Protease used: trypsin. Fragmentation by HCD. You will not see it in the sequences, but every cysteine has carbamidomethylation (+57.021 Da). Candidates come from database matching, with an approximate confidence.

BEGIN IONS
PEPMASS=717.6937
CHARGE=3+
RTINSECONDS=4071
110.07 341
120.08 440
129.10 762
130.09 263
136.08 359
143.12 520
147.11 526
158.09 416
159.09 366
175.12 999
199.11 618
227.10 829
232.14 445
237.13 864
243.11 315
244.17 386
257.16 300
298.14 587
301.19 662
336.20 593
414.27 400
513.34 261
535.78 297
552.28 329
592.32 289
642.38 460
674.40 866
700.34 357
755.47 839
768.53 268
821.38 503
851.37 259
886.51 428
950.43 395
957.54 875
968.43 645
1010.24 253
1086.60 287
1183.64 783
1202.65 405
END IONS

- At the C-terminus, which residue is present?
  It is lysine (K).

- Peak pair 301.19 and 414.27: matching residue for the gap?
  Measured gap 113.08 versus residue mass 113.08: a match to leucine or isoleucine (L/I).

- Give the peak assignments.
  147.11 y1
244.17 y2
301.19 y3
414.27 y4
513.34 y5
642.38 y6
755.47 y7
886.51 y8
957.54 y9
1086.60 y10
1183.64 y11
592.32 y11²⁺
237.13 b2
336.20 b3
552.28 b5
968.43 b9
129.10 y1-H2O
130.09 y1-NH3
821.38 b8-H2O
950.43 b9-H2O
199.11 int(EP-CO)
227.10 int(EP)
298.14 int(PEA)
110.07 immonium H

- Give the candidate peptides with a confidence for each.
  VHVSEEGTEPEAMLQ(+0.98)VLGPK
ID confidence: confident, 99%
Not ruled out: nothing close

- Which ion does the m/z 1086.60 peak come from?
  The identity of the m/z 1086.60 peak is y10: the last 10 residues (EAMLQVLGPK), charge 1+.

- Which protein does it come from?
  Gelsolin (GSN, P06396), residues 258 to 277.

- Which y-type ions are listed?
  y1, y2, y3, y4, y5, y6, y7, y8, y9, y10 and y11.

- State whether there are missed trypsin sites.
  Count: 0.